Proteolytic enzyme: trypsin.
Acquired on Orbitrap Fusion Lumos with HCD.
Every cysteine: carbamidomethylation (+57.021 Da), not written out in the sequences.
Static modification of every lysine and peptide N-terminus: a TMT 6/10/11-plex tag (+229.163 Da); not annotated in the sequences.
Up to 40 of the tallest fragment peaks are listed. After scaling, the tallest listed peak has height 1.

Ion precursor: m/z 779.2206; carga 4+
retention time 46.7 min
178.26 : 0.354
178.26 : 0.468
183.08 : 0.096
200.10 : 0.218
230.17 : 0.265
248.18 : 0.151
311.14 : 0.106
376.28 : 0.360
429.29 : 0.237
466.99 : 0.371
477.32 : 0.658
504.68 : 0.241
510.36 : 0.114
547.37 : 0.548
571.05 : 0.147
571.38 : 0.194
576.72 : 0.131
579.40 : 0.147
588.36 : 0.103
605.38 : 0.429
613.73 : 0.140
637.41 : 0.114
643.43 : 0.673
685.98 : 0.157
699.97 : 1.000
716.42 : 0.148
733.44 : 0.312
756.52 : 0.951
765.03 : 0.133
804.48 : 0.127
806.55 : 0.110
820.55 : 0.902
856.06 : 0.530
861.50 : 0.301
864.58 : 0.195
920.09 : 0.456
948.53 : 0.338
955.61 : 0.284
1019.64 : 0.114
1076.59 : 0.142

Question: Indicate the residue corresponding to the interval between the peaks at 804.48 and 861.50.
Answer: The gap amounts to 57.02; the matching residue is glycine (G) at residue mass 57.02.

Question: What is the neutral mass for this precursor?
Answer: 3112.853 Da, the result of (m/z minus 1.00728) times 4.

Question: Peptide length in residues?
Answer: 21 residues long.

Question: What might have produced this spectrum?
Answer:
  KKAAAQLLQAQAQQSGAQQTK [99%]

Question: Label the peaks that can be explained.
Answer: 200.10 int AQ, 230.17 whole tag, 376.28 y1, 429.29 b6+++, 466.99 b7+++, 477.32 y2, 504.68 b8+++, 547.37 b9+++, 571.05 b10+++, 571.38 int KAAA, 579.40 b5++, 588.36 y3-NH3, 605.38 y3, 613.73 b11+++, 637.41 b12+++, 643.43 b6++, 699.97 b7++, 716.42 y4-NH3, 733.44 y4, 756.52 b8++, 804.48 y5, 820.55 b9++, 856.06 b10++, 861.50 y6, 920.09 b11++, 948.53 y7, 955.61 b12++, 1019.64 b13++, 1076.59 y8

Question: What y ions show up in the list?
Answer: y1, y2, y3, y4, y5, y6, y7 and y8.

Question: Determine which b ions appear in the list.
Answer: b5, b6, b7, b8, b9, b10, b11, b12 and b13.